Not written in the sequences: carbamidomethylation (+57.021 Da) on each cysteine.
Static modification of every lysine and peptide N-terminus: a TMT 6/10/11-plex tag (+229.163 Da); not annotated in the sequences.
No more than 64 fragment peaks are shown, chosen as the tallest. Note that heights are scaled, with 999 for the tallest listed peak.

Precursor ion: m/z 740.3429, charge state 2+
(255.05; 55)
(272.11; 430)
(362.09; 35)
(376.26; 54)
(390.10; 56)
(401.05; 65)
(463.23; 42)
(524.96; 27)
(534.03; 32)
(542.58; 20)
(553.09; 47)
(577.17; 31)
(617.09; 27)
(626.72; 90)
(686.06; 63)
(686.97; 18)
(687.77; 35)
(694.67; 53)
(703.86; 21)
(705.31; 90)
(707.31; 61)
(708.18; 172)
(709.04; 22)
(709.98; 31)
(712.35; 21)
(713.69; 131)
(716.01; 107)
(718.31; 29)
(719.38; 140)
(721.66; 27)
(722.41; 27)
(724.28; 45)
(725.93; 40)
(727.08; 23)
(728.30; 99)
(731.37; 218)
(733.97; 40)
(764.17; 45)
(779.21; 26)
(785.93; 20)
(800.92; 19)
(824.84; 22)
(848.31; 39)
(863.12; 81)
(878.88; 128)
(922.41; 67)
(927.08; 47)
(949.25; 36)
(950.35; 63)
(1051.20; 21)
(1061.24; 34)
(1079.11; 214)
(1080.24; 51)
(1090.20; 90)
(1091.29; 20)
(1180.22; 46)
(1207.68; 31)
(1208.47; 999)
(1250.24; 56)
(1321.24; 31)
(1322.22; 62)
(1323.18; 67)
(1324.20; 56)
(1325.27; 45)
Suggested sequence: CYYFSEEPR
Confidence: secure
Mods: only the fixed ones
Cleavages seen: 7 of 8
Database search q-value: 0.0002
Taxon: Mus musculus
Neutral mass: 1478.671 Da
Peak labels: b7 = 1208.47, y2 = 272.11, precursor-H2O²⁺ = 731.37, b6 = 1079.11, b3 = 716.01, y8 = 1090.20, b4 = 863.12, y3 = 401.05, b5 = 950.35, b1 = 390.10, y2-NH3 = 255.05, b6+i = 1080.24, b2 = 553.09, y6 = 764.17, a1 = 362.09, b6-H2O = 1061.24, y5 = 617.09, y8+i = 1091.29

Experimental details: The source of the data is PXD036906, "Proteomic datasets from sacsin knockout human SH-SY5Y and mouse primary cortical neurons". The sample was sourced from Mus musculus. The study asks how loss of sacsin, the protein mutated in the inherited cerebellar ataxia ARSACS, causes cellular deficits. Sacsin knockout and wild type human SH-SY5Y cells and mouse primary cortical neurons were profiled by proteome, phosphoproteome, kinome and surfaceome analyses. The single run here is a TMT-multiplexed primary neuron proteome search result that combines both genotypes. Peptides were produced with trypsin as the protease. Note that fragmentation was by CID. Fragment masses are of low resolution, good to about 0.5 m/z.